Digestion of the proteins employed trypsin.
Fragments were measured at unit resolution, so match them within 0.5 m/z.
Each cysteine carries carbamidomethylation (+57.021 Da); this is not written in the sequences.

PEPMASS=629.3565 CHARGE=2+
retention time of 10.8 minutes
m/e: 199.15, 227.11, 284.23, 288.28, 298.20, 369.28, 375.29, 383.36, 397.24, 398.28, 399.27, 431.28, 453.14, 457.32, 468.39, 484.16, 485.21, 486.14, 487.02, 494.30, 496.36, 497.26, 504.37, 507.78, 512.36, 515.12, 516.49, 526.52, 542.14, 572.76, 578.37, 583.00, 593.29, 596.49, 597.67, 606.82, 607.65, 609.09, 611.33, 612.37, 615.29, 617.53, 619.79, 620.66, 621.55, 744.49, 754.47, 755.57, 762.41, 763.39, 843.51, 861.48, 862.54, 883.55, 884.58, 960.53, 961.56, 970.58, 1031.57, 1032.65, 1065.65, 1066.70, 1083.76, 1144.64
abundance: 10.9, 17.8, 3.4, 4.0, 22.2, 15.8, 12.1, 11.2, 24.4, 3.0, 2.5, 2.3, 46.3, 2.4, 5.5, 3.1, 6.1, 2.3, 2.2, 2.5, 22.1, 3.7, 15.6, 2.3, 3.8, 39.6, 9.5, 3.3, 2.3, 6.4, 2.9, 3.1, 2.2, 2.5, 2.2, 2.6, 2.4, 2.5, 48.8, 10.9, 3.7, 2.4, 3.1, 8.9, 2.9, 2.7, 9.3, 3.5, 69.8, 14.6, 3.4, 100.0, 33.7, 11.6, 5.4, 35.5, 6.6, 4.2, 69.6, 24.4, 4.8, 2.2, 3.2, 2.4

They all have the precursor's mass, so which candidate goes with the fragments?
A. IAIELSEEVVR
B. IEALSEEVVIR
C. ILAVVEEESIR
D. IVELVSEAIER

The answer is C, ILAVVEEESIR.

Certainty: very strong
Matched peaks: 288.28 y2; 375.29 y3; 504.37 y4; 762.41 y6; 861.48 y7; 431.28 y7^2; 960.53 y8; 1031.57 y9; 516.49 y9^2; 1144.64 y10; 227.11 b2; 298.20 b3; 397.24 b4; 496.36 b5; 754.47 b7; 883.55 b8; 970.58 b9; 1083.76 b10; 615.29 y5-H2O; 843.51 y7-H2O; 1065.65 b10-H2O; 199.15 a2; 369.28 a4; 468.39 a5; 620.66 precursor-H2O^2; 398.28 b4 13C; 497.26 b5 13C; 755.57 b7 13C; 763.39 y6 13C; 862.54 y7 13C; 884.58 b8 13C; 961.56 y8 13C; 1032.65 y9 13C; 1066.70 b10-H2O 13C